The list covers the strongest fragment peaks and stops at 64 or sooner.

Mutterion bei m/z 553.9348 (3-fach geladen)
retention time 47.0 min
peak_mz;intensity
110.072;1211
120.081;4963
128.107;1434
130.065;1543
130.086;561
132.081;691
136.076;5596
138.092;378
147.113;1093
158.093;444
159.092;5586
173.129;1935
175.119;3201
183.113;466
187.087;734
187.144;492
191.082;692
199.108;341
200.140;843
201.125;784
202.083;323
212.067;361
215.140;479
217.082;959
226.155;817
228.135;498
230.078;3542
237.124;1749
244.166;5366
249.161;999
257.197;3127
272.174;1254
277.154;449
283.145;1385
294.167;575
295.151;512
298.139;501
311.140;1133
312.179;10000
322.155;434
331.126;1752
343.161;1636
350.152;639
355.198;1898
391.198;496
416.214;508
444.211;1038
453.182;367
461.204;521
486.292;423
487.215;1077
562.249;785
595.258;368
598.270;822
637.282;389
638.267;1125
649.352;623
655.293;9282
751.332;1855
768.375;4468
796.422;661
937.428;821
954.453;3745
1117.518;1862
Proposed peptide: VTDNLYWIGGNDHR
Reliability: 99%
PTMs: none; Chemical formula: C73H106N22O23; Intensity explained: 64%; Cleavages seen: 8 of 13; Residues the ladder does not order: V1-T2, D3-L5, G10-D12
Peak labels:
* 110.072 = imm. H
* 136.076 = imm. Y
* 158.093 = y1-NH3
* 159.092 = imm. W
* 173.129 = a2
* 175.119 = y1
* 183.113 = b2-H2O
* 200.140 = int. NL-CO
* 201.125 = b2
* 202.083 = int. DN-CO
* 217.082 = int. TD
* 228.135 = int. NL
* 230.078 = int. DN
* 249.161 = int. LY-CO
* 277.154 = int. LY
* 294.167 = y2-H2O
* 295.151 = y2-NH3
* 298.139 = b3-H2O
* 312.179 = y2
* 322.155 = int. YW-CO
* 331.126 = int. TDN
* 343.161 = int. DNL
* 350.152 = int. YW
* 391.198 = int. NLY
* 444.211 = int. TDNL
* 598.270 = y5
* 637.282 = y6-H2O
* 638.267 = y6-NH3
* 655.293 = y6
* 768.375 = y7
* 937.428 = y8-NH3
* 954.453 = y8
* 1117.518 = y9

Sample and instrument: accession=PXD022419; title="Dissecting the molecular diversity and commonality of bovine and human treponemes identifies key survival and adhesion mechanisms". Sample conditions: material: cell pellet. For digestion, trypsin was used. The spectra were recorded on Q Exactive.